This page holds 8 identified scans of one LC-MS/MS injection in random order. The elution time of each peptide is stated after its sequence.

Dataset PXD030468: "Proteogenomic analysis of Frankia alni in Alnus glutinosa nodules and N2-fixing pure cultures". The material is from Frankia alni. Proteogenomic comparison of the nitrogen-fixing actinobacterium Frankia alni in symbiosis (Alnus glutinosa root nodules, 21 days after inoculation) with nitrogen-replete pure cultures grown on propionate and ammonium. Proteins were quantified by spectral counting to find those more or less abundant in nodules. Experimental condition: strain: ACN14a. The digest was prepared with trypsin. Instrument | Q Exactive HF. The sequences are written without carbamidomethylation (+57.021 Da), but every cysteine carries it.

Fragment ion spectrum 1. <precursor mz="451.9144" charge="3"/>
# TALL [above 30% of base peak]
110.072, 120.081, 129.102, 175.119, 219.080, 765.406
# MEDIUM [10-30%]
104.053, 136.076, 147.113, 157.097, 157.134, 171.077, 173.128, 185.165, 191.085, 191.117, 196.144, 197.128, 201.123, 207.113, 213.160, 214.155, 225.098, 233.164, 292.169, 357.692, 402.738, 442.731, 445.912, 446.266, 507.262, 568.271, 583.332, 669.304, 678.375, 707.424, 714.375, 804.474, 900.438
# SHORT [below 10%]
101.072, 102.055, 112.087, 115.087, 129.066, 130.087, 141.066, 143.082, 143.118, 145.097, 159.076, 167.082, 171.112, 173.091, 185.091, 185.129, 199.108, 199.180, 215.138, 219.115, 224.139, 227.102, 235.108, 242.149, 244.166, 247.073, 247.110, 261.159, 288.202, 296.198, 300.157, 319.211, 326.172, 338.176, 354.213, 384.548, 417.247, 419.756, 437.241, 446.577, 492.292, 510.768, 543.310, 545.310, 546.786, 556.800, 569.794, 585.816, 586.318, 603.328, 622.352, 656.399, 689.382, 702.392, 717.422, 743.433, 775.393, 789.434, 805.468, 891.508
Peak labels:
- y1 +R, 175.119
- y2 +I, 288.202
- y4 +GT, 446.266
- y5 +H, 583.332
- y5^2+, 292.169
- y6 +M, 714.375
- y6^2+, 357.692
- y8 +GE, 900.438
- y9^2+ +L, 507.262
- y10^2+ +V, 556.800
- b2 +QL, 242.149
- b2-18, 224.139
- b6-18, 622.352
- a1, 101.072
- a2, 214.155
- precursor-18^3+, 445.912
- internal-LGE, 300.157
- imm E, 102.055
- imm M, 104.053
- imm H, 110.072
- imm R-17, 112.087
Best candidate: QLVLGEMHGTIR (0.99)
Retention time: 35.4 min

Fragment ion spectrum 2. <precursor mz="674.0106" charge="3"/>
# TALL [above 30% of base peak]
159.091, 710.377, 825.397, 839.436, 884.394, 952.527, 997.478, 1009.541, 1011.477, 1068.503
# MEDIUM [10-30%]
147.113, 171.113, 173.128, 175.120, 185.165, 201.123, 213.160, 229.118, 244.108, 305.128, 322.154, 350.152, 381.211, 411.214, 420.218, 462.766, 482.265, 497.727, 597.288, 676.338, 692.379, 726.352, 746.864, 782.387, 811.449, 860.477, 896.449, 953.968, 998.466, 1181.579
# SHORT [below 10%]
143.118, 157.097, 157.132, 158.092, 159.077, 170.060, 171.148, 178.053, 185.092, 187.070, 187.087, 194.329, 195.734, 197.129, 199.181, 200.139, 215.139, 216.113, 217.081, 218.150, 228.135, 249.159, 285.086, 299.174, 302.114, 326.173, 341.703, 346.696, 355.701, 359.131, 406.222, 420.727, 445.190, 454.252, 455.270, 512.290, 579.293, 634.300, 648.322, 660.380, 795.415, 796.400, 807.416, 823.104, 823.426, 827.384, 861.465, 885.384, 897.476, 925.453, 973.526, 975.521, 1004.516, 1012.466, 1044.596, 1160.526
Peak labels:
- y1 +K, 147.113
- y2 +A, 218.150
- y3 +Y, 381.211
- y4 +T, 482.265
- y5 +D, 597.288
- y6 +L, 710.377
- y7 +D, 825.397
- y8 +W, 1011.477
- y9 +G, 1068.503
- y10 +L, 1181.579
- y16^2+, 925.453
- y17^2+ +G, 953.968
- b2 +LG, 171.113
- b3 +Q, 299.174
- b4 +R, 455.270
- b5 +G, 512.290
- b7^2+ +PT, 355.701
- b8 +E, 839.436
- b8^2+, 420.218
- b9 +L, 952.527
- b10 +G, 1009.541
- y2-18, 200.139
- y2-17, 201.123
- y8-17^2+, 497.727
- b7-18, 692.379
- b7-18^2+, 346.696
- b8-18^2+, 411.214
- a2, 143.118
- internal-GW-28, 216.113
- internal-DT, 217.081
- internal-DL, 229.118
- internal-GW, 244.108
- internal-WD, 302.114
- internal-DLDT, 445.190
- imm W, 159.091
Best candidate: LGQRGPTELGWDLDTYAK (0.99)
Retention time: 49.1 min

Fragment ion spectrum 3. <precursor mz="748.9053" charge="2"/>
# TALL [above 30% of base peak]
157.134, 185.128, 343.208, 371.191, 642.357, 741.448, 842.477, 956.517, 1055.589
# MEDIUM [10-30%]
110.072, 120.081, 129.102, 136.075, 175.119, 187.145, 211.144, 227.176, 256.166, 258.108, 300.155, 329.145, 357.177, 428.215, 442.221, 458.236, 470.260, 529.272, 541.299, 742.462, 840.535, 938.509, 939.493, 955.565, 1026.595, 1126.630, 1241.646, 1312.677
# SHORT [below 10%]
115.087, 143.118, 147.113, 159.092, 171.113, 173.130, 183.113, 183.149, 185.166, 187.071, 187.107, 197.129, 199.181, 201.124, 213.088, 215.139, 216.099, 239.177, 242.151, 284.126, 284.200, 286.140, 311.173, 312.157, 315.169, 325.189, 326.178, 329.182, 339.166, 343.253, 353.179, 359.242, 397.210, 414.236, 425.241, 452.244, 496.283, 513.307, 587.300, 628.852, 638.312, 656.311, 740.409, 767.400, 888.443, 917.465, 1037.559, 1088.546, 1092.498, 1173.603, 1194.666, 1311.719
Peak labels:
- y1 +R, 175.119
- y3 +PA, 343.208
- y4 +D, 458.236
- y5 +A, 529.272
- y6 +L, 642.357
- y8 +TV, 842.477
- y9 +N, 956.517
- y10 +V, 1055.589
- y11 +A, 1126.630
- y12 +D, 1241.646
- y13 +A, 1312.677
- b2 +AL, 185.128
- b3 +A, 256.166
- b4 +D, 371.191
- b6 +AV, 541.299
- y3-17, 326.178
- y9-18, 938.509
- y9-17, 939.493
- b4-18, 353.179
- b7-17, 638.312
- a2, 157.134
- a6, 513.307
- internal-AV-28, 143.118
- internal-AV, 171.113
- internal-TV-28, 173.130
- internal-TV-18, 183.113
- internal-AD, 187.071
- internal-TV, 201.124
- internal-DP, 213.088
- internal-NT, 216.099
- internal-ADA, 258.108
- internal-ADP, 284.126
- internal-DAV, 286.140
- internal-LAD, 300.155
- internal-VNT, 315.169
- internal-ADAV, 357.177
- internal-LADP, 397.210
- internal-VNTV, 414.236
Best candidate: ALADAVNTVLADPAR (0.99)
Retention time: 54.1 min

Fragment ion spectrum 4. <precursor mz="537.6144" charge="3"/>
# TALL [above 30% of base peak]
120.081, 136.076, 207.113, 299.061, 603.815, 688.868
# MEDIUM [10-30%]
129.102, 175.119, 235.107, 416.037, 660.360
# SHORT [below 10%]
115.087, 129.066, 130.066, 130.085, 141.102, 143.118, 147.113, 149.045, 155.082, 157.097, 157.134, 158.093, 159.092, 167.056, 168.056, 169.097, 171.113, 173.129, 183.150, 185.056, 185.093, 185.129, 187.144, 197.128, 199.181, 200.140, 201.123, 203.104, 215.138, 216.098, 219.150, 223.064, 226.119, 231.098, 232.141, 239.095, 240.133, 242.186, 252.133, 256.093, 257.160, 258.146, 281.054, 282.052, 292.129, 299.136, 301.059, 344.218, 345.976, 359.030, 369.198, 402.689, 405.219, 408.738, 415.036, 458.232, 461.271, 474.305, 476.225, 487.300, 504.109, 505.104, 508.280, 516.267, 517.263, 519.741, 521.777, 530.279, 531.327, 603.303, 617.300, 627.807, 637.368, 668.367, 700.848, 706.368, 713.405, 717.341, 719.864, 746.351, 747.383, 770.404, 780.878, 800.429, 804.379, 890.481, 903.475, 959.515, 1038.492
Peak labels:
- y1 +R, 175.119
- y4 +ISV, 474.305
- y5 +G, 531.327
- y6^2+ +R, 344.218
- y7^2+ +E, 408.738
- y9^2+ +NE, 530.279
- y10^2+ +F, 603.815
- y11^2+ +I, 660.360
- y12^2+ +G, 688.868
- y13^2+ +Y, 770.404
- b2 +AY, 235.107
- b3 +G, 292.129
- b4 +I, 405.219
- y1-17, 158.093
- y2-17, 257.160
- b11-17^2+, 617.300
- a2, 207.113
- internal-GI-28, 143.118
- internal-GI, 171.113
- internal-IS-28, 173.129
- internal-IS, 201.123
- internal-GIS-18, 240.133
- internal-GIS, 258.146
- imm F, 120.081
- imm Y, 136.076
Best candidate: AYGIFNEERGISVR (0.99)
Retention time: 40.7 min

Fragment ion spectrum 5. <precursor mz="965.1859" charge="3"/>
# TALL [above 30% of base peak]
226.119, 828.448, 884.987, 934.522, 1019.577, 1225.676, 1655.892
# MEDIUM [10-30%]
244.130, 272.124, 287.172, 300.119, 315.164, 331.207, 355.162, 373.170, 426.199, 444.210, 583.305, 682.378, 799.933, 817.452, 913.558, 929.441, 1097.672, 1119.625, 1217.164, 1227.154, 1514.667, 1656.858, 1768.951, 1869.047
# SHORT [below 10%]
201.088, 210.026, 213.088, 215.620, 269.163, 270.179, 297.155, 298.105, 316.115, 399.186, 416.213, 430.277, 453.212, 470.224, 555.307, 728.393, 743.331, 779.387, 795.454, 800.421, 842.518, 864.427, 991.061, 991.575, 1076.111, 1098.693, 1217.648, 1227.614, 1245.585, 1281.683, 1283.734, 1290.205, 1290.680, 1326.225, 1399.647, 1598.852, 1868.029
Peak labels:
- y3 +GVR, 331.207
- y4 +V, 430.277
- y8, 842.518
- y9 +A, 913.558
- y11 +AI, 1097.672
- y13 +GE, 1283.734
- y17, 1598.852
- y17^2+, 799.933
- y18 +G, 1655.892
- y18^2+, 828.448
- y19 +I, 1768.951
- y19^2+, 884.987
- y20 +V, 1868.029
- y20^2+, 934.522
- y21^2+ +I, 991.061
- y22^2+ +G, 1019.577
- y23^2+ +L, 1076.111
- y24^2+ +S, 1119.625
- y26^2+ +PD, 1225.676
- y27^2+ +E, 1290.205
- b3 +ATA, 244.130
- b4 +A, 315.164
- b5 +E, 444.210
- b8 +PDS, 743.331
- y26-17^2+, 1217.164
- y27-17^2+, 1281.683
- b3-18, 226.119
- b4-18, 297.155
- b5-18, 426.199
- a4, 287.172
- a5, 416.213
- internal-AE, 201.088
- internal-PD, 213.088
- internal-GIV, 270.179
- internal-AAE, 272.124
- internal-PDS, 300.119
- internal-TAAE, 373.170
- internal-PDSLG, 470.224
- internal-PDSLGI, 583.305
- y20 isotope, 1869.047
Best candidate: ATAAEPDSLGIVIGGSGNGEAIAANKVVGVR (0.99)
Retention time: 53.0 min

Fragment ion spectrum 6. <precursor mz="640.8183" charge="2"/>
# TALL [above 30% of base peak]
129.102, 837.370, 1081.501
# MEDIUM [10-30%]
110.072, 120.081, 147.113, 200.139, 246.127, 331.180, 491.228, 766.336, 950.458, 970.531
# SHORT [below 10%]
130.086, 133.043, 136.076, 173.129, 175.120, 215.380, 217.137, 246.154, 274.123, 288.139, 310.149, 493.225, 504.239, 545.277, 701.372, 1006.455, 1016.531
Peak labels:
- y1 +R, 175.120
- y2 +A, 246.154
- y4 +EE, 504.239
- y6 +FD, 766.336
- y7 +A, 837.370
- y8 +I, 950.458
- y9 +M, 1081.501
- b2 +AK, 200.139
- b3 +M, 331.180
- imm F, 120.081
Best candidate: AKMIAFDEEAR (0.99)
Retention time: 29.4 min

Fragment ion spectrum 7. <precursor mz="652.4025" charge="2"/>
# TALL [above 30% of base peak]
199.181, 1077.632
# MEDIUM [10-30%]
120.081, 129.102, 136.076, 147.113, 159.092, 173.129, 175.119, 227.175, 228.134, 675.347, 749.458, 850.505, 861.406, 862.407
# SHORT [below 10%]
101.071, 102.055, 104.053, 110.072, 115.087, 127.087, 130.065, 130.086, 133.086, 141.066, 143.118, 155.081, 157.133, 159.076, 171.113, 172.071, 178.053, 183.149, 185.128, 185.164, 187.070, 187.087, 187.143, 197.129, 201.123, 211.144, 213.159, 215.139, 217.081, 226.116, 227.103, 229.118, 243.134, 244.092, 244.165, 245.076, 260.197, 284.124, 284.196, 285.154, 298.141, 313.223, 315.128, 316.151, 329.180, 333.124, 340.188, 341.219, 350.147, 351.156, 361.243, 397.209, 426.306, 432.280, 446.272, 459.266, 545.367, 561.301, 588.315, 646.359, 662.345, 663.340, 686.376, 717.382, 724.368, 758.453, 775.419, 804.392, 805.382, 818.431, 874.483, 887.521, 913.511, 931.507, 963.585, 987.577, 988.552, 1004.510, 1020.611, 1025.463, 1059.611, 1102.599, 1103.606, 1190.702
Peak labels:
- y1 +K, 147.113
- y2 +L, 260.197
- y3 +T, 361.243
- y4 +A, 432.280
- y5 +L, 545.367
- y7 +GF, 749.458
- y8 +T, 850.505
- y9 +L, 963.585
- y10 +G, 1020.611
- y11 +G, 1077.632
- b2 +LI, 227.175
- b3 +G, 284.196
- b4 +G, 341.219
- y1-18, 129.102
- y1-17, 130.086
- y11-18, 1059.611
- a2, 199.181
- a4, 313.223
- internal-TG-18, 141.066
- internal-IG-28, 143.118
- internal-LA-28, 157.133
- internal-TG, 159.076
- internal-IG, 171.113
- internal-LA, 185.128
- internal-LT-28, 187.143
- internal-LT-18, 197.129
- internal-LT, 215.139
- internal-IGG, 228.134
- internal-GGLT, 329.180
- imm F, 120.081
Best candidate: LIGGLTGFLATLK (0.99)
Retention time: 60.9 min

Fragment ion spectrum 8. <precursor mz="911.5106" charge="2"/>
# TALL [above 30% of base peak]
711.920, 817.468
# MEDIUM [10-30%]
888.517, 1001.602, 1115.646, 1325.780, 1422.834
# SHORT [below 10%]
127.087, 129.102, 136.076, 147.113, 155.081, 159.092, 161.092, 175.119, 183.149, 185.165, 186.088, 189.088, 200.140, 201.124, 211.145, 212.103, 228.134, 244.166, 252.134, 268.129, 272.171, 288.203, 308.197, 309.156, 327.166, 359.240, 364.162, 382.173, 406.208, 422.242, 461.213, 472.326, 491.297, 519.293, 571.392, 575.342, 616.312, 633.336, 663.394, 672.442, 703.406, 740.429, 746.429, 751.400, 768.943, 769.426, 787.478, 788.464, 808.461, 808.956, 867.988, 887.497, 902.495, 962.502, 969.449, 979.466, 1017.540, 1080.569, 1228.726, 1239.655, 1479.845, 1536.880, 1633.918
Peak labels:
- y1 +R, 175.119
- y2 +L, 288.203
- y3 +A, 359.240
- y4 +L, 472.326
- y5 +V, 571.392
- y6 +T, 672.442
- y8 +TD, 888.517
- y9 +L, 1001.602
- y10 +N, 1115.646
- y11 +I, 1228.726
- y12 +P, 1325.780
- y12^2+, 663.394
- y13 +P, 1422.834
- y13^2+, 711.920
- y14 +G, 1479.845
- y14^2+, 740.429
- y15 +G, 1536.880
- y15^2+, 768.943
- y16 +P, 1633.918
- y16^2+, 817.468
- y17^2+ +T, 867.988
- b2 +ST, 189.088
- y13-17^2+, 703.406
- y16-18^2+, 808.461
- y16-17^2+, 808.956
- b3-18, 268.129
- b5-18, 382.173
- b11-18, 1017.540
- a2, 161.092
- precursor-18^2+, 902.495
- internal-PG-28, 127.087
- internal-PG, 155.081
- internal-PI-28, 183.149
- internal-IN-28, 200.140
- internal-TV, 201.124
- internal-PI, 211.145
- internal-PGG, 212.103
- internal-IN, 228.134
- internal-GPP, 252.134
- internal-PPI, 308.197
- internal-PGGP, 309.156
- internal-PGGPP, 406.208
- internal-PPIN, 422.242
- internal-PGGPPI, 519.293
Best candidate: STPGGPPINLTDTVLALR (0.99)
Retention time: 59.1 min